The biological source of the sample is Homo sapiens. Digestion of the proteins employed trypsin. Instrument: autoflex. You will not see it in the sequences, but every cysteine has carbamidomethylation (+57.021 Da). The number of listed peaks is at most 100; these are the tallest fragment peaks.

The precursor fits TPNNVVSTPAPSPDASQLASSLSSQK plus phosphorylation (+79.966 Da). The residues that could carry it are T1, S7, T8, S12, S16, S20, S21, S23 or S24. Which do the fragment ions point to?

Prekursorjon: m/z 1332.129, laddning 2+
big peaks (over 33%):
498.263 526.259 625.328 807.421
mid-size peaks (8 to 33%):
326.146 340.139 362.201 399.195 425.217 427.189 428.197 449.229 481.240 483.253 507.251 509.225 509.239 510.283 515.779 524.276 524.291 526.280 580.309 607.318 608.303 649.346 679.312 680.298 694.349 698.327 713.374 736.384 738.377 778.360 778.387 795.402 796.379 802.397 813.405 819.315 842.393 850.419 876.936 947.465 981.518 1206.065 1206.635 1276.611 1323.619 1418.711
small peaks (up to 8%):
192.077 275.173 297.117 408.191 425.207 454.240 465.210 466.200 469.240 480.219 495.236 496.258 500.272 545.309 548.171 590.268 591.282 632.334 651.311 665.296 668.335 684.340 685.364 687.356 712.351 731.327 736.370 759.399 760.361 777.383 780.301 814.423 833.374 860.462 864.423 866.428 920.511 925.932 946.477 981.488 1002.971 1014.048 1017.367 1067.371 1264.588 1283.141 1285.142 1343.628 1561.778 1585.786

TPNNVVSTPAPS(ph)PDASQLASSLSSQK, with S12 as the site. The assignment to S12 agrees with b8+ at 813.405, y18++ at 925.932 and b10+ at 981.488, while the assignment to T8 does not. Placement on S12 fits y12+ at 1206.635 and y14+ at 1418.711; placement on S16 does not. The site that agrees with b7+ at 712.351, b8+ at 813.405 and b10+ at 981.488 is S12 and not S7.

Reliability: secure
Identified fragments: {"275.173": "y2+", "362.201": "y3+", "449.229": "y4+", "649.346": "y6+", "736.384": "y7+", "807.421": "y8+", "920.511": "y9+", "1206.635": "y12+", "1418.711": "y14+", "925.932": "y18++", "427.189": "b4+", "526.259": "b5+", "625.328": "b6+", "712.351": "b7+", "813.405": "b8+", "981.488": "b10+", "632.334": "y6-NH3+", "833.374": "y16-NH3++", "876.936": "y18-H3PO4++", "509.239": "b5-NH3+", "607.318": "b6-H2O+", "608.303": "b6-NH3+", "694.349": "b7-H2O+", "795.402": "b8-H2O+", "796.379": "b8-NH3+", "399.195": "a4+", "498.263": "a5+", "1283.141": "precursor-H3PO4++", "1323.619": "precursor-NH3++", "326.146": "int PNN", "548.171": "int PS(ph)PDA"}